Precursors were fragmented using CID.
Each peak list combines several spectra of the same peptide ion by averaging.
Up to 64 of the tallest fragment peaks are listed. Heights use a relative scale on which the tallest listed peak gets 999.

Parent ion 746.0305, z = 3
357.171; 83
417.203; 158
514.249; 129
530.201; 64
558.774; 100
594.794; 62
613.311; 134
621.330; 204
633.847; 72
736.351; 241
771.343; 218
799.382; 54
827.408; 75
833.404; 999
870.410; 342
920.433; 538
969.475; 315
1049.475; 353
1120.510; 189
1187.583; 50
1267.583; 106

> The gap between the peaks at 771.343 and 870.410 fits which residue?
The spacing comes out at 99.067. That corresponds to valine (V), residue mass 99.068.

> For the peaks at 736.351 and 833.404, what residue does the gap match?
Subtraction gives 97.053, which matches the residue mass of proline (P) (97.053).

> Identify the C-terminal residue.
Residue: arginine (R).

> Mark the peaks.
y(5) (621.33), y(6) +D (736.35), y(7) +P (833.40), y(7)^2 (417.20), y(8) +S (920.43), y(9) +E (1049.48), y(10) +A (1120.51), y(11) +F (1267.58), b(4) (357.17), b(8) (771.34), b(9) +V (870.41), b(10) +V (969.48), b(12) +FA (1187.58), internal PSTEV (514.25), internal PSTEVV (613.31)

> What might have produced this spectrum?
AAVDPSTEVVFAESPDAEFVR
Conf.: confident

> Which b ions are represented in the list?
b4, b8, b9, b10 and b12.

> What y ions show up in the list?
y5, y6, y7, y8, y9, y10 and y11.